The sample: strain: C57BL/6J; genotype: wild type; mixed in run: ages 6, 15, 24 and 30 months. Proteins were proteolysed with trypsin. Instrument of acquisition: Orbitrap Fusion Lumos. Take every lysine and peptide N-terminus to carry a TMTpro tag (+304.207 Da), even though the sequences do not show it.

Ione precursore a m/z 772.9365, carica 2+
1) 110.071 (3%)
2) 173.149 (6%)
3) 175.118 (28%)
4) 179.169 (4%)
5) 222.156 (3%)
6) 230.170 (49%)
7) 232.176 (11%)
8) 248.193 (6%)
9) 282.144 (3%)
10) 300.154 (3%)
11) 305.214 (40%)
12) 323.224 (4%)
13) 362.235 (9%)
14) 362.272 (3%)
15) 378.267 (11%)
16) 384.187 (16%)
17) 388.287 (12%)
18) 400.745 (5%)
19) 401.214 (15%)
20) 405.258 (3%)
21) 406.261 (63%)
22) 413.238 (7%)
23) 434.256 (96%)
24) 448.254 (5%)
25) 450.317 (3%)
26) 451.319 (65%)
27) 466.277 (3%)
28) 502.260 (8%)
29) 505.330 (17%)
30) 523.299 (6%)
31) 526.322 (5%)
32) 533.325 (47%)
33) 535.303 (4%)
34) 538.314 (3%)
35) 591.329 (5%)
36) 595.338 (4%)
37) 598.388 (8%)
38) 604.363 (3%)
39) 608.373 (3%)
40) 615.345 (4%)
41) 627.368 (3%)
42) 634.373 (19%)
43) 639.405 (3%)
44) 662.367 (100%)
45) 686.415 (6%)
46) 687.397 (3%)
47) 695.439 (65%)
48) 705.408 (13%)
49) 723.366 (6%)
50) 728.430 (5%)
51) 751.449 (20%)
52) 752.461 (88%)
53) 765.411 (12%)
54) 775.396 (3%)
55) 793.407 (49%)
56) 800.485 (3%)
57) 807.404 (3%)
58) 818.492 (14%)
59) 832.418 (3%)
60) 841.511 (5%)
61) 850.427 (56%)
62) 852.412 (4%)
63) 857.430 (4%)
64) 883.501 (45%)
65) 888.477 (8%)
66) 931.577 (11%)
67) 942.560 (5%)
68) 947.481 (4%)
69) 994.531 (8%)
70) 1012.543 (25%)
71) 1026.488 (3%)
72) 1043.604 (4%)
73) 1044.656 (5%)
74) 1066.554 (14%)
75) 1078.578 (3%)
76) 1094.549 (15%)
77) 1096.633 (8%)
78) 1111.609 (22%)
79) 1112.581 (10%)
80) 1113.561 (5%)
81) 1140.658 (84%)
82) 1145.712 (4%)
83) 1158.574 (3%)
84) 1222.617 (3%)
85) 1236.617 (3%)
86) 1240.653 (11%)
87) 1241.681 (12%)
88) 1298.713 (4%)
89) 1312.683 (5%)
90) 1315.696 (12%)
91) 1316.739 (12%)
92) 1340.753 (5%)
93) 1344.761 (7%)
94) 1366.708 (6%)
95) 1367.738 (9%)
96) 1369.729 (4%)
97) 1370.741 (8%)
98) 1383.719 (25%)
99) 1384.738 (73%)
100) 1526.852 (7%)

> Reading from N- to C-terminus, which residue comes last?
Lysine (K)

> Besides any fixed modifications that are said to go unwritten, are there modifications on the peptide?
No.

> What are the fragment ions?
y1 at 451.319, y2 at 598.388, y3 at 695.439, y4 at 752.461, y5 at 883.501, y6 at 1012.543, y7 at 1111.609, b1 at 434.256, b2 at 533.325, b3 at 662.367, b4 at 793.407, b5 at 850.427, b6 at 947.481, b7 at 1094.549, y6-H2O at 994.531, b4-H2O at 775.396, b5-H2O at 832.418, a1 at 406.261, a2 at 505.330, a3 at 634.373, a4 at 765.411, a7 at 1066.554, cleaved tag at 305.214

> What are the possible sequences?
EVEMGPFK - 0.99

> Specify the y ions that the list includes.
y1, y2, y3, y4, y5, y6 and y7.